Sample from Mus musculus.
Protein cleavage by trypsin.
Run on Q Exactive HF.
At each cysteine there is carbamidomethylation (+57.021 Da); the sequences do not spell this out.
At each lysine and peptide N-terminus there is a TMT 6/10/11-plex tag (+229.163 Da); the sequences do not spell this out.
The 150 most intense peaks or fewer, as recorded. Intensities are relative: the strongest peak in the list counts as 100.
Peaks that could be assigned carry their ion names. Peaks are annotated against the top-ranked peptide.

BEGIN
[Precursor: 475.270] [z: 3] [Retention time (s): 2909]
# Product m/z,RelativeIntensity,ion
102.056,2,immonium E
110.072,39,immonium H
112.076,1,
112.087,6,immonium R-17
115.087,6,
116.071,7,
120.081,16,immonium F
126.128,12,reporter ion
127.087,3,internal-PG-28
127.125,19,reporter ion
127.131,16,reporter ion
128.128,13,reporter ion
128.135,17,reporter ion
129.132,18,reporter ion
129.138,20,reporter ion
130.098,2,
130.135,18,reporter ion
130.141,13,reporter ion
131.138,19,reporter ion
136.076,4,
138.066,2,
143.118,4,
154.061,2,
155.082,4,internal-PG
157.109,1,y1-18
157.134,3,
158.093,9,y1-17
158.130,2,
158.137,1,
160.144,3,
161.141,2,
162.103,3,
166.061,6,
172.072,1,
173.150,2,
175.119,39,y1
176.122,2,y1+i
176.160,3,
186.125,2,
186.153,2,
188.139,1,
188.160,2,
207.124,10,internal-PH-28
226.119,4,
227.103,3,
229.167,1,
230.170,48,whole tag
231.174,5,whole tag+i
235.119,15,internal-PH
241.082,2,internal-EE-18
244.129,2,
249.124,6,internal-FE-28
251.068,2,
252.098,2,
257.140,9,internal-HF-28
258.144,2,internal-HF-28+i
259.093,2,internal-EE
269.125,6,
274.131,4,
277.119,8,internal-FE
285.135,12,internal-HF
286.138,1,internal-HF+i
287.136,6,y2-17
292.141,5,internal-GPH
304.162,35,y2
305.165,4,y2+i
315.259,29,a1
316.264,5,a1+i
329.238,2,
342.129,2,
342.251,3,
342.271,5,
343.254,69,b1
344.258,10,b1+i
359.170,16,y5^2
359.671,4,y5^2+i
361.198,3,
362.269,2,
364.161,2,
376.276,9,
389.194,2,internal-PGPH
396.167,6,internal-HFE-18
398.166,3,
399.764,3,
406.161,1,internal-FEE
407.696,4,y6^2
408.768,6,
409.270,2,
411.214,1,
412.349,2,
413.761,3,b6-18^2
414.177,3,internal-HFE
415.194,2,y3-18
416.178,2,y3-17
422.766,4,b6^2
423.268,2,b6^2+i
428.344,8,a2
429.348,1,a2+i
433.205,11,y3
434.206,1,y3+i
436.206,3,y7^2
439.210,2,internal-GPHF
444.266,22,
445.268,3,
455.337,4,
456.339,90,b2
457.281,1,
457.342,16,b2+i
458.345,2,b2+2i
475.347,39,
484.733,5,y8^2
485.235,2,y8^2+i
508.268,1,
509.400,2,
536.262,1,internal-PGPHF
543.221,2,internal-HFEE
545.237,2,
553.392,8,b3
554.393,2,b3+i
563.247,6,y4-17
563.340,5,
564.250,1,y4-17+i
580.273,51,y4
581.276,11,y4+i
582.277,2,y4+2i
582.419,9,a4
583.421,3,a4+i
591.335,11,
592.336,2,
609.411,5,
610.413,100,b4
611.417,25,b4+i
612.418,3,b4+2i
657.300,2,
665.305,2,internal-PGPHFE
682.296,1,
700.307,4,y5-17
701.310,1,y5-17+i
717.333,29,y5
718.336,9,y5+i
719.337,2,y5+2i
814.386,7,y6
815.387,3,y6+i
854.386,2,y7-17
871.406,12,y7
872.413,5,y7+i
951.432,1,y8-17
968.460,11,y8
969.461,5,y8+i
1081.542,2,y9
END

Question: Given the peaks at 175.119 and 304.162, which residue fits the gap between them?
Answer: With a residue mass of 129.043, glutamate (E) matches the gap of 129.043.

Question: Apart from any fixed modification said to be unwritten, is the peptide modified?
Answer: Nope.

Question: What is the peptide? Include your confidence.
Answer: ILPGPHFEER
Conf.: 0.99
Other contenders: none

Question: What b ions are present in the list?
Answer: b1, b2, b3, b4 and b6.

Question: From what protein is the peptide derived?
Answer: Vacuolar protein sorting-associated protein 33A (Vps33a, Q9D2N9), residues 519 to 528.

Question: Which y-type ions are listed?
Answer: y1, y2, y3, y4, y5, y6, y7, y8 and y9.

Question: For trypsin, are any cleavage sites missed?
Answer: Zero.